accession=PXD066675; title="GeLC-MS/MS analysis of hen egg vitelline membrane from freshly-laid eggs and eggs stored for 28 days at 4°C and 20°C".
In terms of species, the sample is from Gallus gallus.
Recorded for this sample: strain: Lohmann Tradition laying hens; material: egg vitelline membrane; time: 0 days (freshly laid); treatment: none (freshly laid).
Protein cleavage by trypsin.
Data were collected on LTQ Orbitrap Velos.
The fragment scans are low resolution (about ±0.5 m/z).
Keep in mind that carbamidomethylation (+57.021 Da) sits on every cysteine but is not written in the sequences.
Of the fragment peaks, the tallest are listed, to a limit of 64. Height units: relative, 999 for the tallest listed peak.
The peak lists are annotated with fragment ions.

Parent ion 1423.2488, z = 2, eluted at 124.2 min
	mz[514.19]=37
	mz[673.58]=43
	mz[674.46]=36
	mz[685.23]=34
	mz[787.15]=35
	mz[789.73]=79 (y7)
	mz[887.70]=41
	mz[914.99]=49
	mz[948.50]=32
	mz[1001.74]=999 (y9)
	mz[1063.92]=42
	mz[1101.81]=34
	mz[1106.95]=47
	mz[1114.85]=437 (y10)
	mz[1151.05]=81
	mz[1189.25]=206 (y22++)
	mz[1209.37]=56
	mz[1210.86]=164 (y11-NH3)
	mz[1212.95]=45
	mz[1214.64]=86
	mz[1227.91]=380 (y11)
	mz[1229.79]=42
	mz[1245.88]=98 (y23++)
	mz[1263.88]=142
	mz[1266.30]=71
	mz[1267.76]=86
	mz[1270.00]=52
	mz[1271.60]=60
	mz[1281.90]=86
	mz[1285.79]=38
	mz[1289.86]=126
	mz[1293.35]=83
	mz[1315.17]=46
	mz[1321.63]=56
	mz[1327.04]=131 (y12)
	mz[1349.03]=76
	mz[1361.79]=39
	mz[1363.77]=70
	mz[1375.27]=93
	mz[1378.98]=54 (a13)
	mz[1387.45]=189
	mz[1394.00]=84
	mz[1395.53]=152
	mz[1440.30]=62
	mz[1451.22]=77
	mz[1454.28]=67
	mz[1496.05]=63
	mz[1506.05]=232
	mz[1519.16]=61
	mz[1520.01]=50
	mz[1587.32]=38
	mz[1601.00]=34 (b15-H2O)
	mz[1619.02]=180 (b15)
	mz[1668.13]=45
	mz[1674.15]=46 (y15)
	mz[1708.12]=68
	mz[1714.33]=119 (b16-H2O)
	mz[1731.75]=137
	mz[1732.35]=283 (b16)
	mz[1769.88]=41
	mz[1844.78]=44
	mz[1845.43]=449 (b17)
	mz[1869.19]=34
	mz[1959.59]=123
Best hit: ILELPYASGDLSM(ox)LVLLPDEVSGLER, probability 90%
Mass error: -0.0 ppm
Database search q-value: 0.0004
Measured neutral mass: 2844.483 Da
Order not fixed by the main ion series: I1-E3, P5-L11, S12-L14, P18-D19, E20-R26